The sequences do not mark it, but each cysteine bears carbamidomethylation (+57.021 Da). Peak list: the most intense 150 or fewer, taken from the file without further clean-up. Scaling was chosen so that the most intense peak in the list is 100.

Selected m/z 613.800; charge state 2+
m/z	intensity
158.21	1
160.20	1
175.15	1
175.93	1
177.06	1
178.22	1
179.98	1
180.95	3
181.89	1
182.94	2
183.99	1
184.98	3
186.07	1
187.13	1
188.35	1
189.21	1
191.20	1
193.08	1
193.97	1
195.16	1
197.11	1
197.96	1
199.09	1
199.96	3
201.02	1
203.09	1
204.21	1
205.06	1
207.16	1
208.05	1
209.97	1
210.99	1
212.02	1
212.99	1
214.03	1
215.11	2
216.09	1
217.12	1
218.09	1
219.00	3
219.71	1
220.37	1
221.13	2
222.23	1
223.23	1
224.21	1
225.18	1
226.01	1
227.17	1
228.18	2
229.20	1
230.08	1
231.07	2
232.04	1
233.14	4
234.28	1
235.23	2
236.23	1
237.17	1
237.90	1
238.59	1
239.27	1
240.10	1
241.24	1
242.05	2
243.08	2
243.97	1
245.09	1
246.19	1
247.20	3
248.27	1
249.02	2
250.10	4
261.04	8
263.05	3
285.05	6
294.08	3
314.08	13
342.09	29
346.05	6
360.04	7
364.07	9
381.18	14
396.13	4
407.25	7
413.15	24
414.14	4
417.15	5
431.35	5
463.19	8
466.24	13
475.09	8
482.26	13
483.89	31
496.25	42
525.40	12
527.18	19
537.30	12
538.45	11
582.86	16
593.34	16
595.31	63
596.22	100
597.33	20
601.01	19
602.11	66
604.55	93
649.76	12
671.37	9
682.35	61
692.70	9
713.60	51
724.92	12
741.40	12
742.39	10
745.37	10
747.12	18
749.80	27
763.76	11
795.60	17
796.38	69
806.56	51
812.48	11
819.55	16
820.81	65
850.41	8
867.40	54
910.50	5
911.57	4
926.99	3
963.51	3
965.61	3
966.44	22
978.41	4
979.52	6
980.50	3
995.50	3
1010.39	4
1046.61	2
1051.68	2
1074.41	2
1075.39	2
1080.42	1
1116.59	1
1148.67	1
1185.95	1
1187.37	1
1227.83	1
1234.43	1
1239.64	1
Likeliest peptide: EMVANWDSLR(+6.02) (confidence 99%)
Modifications: a heavy SILAC label on R10
Elemental formula: C46[13C]6H81N15O17S
Share of listed intensity explained: 35%
Bonds covered: 7 of 9
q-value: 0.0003
Protein: Leucine--tRNA ligase, cytoplasmic (LARS1, Q9P2J5)
Neutral mass: 1225.585 Da
Order not shown by the fragments: E1-M2, L9-R10
Identified fragments:
233.14 a2
261.04 b2
294.08 y2
342.09 b3-H2O
360.04 b3
381.18 y3
413.15 b4-H2O
483.89 y8(2+)
496.25 y4
527.18 b5-H2O
604.55 precursor-H2O(2+)
682.35 y5
796.38 y6
850.41 y7-NH3
867.40 y7
966.44 y8

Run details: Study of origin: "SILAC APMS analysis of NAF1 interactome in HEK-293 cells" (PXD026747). Origin (species): Homo sapiens. Sample conditions: strain: Flp-In T-REx 293; material: cells; time: 3 h induction. The digest was prepared with trypsin. Note that the instrument was LTQ Orbitrap Elite. The fragment scans are low resolution (about ±0.5 m/z).